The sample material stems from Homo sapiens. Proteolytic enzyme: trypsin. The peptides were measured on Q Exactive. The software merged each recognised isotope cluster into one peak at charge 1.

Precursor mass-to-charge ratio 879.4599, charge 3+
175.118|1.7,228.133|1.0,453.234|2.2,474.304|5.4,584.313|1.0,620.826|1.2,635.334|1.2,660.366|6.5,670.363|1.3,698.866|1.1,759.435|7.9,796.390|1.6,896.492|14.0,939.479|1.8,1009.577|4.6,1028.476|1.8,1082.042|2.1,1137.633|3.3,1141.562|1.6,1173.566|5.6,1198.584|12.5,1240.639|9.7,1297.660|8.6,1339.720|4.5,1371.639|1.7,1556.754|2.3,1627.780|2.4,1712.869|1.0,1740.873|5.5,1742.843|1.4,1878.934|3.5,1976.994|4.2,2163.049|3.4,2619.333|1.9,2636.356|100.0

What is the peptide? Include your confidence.
VQAERPDTMLGVVCGALHVADVSLR - 0.99

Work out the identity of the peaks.
175.12 y1
474.30 y4
660.37 y6
759.44 y7
896.49 y8
1009.58 y9
1137.63 y11
1240.64 y12
620.83 y12^2
1339.72 y13
670.36 y13^2
228.13 b2
584.31 b5
796.39 b7
1028.48 b9
1141.56 b10
1198.58 b11
1297.66 b12
698.87 b13^2
1556.75 b15
1627.78 b16
1740.87 b17
939.48 b18^2
1976.99 b19
2163.05 b21
1082.04 b21^2
1712.87 a17
2636.36 precursor

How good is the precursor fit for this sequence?
Error in ppm: +0.2 (calculated m/z 879.4598).